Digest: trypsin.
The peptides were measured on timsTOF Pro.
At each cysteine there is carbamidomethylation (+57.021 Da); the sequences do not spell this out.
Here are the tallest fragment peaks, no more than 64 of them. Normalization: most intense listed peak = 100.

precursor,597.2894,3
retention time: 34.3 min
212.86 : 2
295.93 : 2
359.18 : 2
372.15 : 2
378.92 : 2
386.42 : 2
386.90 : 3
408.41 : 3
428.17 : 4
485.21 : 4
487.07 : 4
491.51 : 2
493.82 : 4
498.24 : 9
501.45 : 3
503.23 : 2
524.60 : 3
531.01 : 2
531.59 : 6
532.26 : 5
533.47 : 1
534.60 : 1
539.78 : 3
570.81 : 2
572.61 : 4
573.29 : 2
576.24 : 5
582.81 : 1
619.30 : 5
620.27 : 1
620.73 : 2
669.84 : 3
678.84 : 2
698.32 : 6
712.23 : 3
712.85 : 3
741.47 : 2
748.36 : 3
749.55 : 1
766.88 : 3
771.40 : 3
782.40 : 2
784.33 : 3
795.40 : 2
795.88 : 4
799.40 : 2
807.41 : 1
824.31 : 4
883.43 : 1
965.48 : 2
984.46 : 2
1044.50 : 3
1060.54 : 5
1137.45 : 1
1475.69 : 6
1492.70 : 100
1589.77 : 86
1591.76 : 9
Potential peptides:
* EAPPGTCPYRVICNR (prob. 85%)
Formula: C75H120N24O23S2
Precursor mass error: +3.6 ppm
Intensity explained: 62%
Backbone bonds with an ion: 5 of 14
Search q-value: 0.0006
Residues whose order the peaks leave open: E1-A2, C7-R15
Assigned peaks:
212.86 : 2 = ?
295.93 : 2 = ?
359.18 : 2 = ?
372.15 : 2 = ?
378.92 : 2 = ?
386.42 : 2 = ?
386.90 : 3 = ?
408.41 : 3 = ?
428.17 : 4 = ?
485.21 : 4 = ?
487.07 : 4 = ?
491.51 : 2 = ?
493.82 : 4 = ?
498.24 : 9 = y12(3+)
501.45 : 3 = ?
503.23 : 2 = ?
524.60 : 3 = ?
531.01 : 2 = ?
531.59 : 6 = ?
532.26 : 5 = ?
533.47 : 1 = ?
534.60 : 1 = ?
539.78 : 3 = ?
570.81 : 2 = ?
572.61 : 4 = ?
573.29 : 2 = ?
576.24 : 5 = ?
582.81 : 1 = ?
619.30 : 5 = y9(2+)
620.27 : 1 = ?
620.73 : 2 = ?
669.84 : 3 = y10(2+)
678.84 : 2 = ?
698.32 : 6 = y11(2+)
712.23 : 3 = ?
712.85 : 3 = ?
741.47 : 2 = ?
748.36 : 3 = ?
749.55 : 1 = ?
766.88 : 3 = ?
771.40 : 3 = ?
782.40 : 2 = ?
784.33 : 3 = ?
795.40 : 2 = y13(2+)
795.88 : 4 = ?
799.40 : 2 = ?
807.41 : 1 = ?
824.31 : 4 = ?
883.43 : 1 = ?
965.48 : 2 = ?
984.46 : 2 = ?
1044.50 : 3 = ?
1060.54 : 5 = y8-17
1137.45 : 1 = ?
1475.69 : 6 = y12-17
1492.70 : 100 = y12
1589.77 : 86 = y13
1591.76 : 9 = ?